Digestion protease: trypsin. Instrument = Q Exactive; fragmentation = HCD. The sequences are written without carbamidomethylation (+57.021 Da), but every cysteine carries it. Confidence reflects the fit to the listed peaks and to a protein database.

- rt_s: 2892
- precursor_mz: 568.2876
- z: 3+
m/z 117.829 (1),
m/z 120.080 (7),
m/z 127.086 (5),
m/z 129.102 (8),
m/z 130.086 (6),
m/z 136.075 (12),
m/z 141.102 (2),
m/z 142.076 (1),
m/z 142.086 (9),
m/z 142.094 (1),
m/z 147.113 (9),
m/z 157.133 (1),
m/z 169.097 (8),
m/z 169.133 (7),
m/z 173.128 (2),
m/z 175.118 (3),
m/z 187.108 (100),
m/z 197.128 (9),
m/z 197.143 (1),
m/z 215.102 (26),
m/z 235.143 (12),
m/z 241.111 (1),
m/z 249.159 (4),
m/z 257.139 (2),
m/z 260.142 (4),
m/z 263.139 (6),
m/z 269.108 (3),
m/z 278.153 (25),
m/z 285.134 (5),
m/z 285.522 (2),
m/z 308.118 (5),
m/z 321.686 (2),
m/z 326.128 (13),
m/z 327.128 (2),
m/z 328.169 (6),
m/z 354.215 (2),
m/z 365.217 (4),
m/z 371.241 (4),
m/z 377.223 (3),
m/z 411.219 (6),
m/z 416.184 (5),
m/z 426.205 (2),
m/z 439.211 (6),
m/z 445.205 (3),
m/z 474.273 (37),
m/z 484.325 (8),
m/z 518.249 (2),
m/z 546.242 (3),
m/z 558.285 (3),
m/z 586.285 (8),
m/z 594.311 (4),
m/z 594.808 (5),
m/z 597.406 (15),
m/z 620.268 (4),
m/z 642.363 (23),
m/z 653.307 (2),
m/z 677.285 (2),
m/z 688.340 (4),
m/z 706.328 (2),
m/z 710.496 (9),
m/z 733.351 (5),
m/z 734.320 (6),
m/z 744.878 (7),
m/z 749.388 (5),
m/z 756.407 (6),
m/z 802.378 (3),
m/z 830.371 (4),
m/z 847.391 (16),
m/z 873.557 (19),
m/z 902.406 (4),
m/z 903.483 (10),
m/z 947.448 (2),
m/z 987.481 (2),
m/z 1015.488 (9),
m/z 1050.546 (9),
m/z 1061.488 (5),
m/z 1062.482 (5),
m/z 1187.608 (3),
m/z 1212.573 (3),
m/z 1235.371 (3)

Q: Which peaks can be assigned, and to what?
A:
147.113: y1+
278.153: y2+
377.223: y3+
474.273: y4+
642.363: y6+
321.686: y6++
756.407: y7+
903.483: y8+
1050.546: y9+
1187.608: y10+
594.311: y10++
688.340: y12++
744.878: y13++
215.102: b2+
653.307: b6+
947.448: b8+
1061.488: b9+
129.102: y1-H2O+
130.086: y1-NH3+
260.142: y2-H2O+
187.108: a2+
141.102: internal PA-CO
169.097: internal PA
169.133: internal PV-CO
197.128: internal PV
241.111: internal MH-CO
257.139: internal HF-CO
269.108: internal MH
285.134: internal HF
326.128: internal GMH
328.169: internal PVM
365.217: internal PAPV
439.211: internal IGMH
546.242: internal HFFN
120.080: imm F
594.808: y10++ iso1
1062.482: b9+ iso1

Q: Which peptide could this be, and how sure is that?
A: DVIGMHFFNPAPVMK, probability 0.99

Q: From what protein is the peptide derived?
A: 3-hydroxybutyryl-CoA dehydrogenase (HMP0721_1665, E6MHW0, Pseudoramibacter alactolyticus), residues 132 to 146.